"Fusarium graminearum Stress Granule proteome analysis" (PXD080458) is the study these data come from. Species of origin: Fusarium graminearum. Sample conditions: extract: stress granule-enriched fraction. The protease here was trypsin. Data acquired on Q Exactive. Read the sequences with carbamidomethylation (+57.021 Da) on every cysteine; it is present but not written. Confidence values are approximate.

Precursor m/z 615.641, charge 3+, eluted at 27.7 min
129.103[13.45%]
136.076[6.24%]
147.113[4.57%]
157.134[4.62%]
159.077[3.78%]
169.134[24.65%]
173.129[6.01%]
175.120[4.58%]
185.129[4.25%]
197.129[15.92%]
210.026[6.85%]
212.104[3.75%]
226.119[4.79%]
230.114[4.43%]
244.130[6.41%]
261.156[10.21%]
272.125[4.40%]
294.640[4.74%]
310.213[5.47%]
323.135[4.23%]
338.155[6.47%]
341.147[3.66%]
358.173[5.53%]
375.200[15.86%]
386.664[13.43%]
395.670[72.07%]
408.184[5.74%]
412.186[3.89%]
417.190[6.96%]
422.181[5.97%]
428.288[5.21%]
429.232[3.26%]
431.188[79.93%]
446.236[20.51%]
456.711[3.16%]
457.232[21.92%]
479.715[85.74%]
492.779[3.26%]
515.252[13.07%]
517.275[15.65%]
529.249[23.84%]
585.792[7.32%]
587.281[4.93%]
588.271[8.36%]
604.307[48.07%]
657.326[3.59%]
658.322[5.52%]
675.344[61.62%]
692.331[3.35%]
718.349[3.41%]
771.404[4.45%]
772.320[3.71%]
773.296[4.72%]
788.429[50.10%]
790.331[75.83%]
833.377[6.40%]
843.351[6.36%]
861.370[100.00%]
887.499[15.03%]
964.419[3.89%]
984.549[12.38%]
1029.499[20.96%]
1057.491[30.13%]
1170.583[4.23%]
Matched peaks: 861.370: b7+; 479.715: b8++; 431.188: b7++; 790.331: b6+; 395.670: b6++; 675.344: y7+; 788.429: y8+; 604.307: y6+; 1057.491: b9+; 169.134: PV-CO internal; 529.249: b9++; 457.232: b3+; 1029.499: a9+; 446.236: y4+; 197.129: PV internal; 375.200: y3+; 517.275: y5+; 887.499: y9+; 129.103: y1-H2O+; 386.664: b6-H2O++; 984.549: y10+; 261.156: y2+; 588.271: b4+; 585.792: b10++; 338.155: b5++; 244.130: y2-NH3+; 833.377: a7+; 843.351: b7-H2O+; 136.076: Y immonium; 422.181: b7-H2O++; 358.173: y3-NH3+; 658.322: y7-NH3+; 310.213: PVL internal; 587.281: y6-NH3+; 294.640: b4++; 157.134: LA-CO internal; 147.113: y1+; 771.404: y8-NH3+; 230.114: ASA internal; 185.129: LA internal; 1170.583: b10+; 159.077: AS internal; 212.104: ASA-H2O internal; 772.320: b6-H2O+; 429.232: a3+; 492.779: y10++
Proposed sequence: RYHMSDAPVLASAANNK [99%]
Molecular formula: C78H125N25O25S
Monoisotopic mass: 1843.8999 Da
Backbone bonds with an ion: 14 of 16
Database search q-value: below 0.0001
Protein: N-acetyltransferase domain-containing protein (FUG_LOCUS431746, A0A2H3FE47)
Organism: Gibberella zeae
Observed mass: 1843.901 Da
Order not shown by the fragments: R1-H3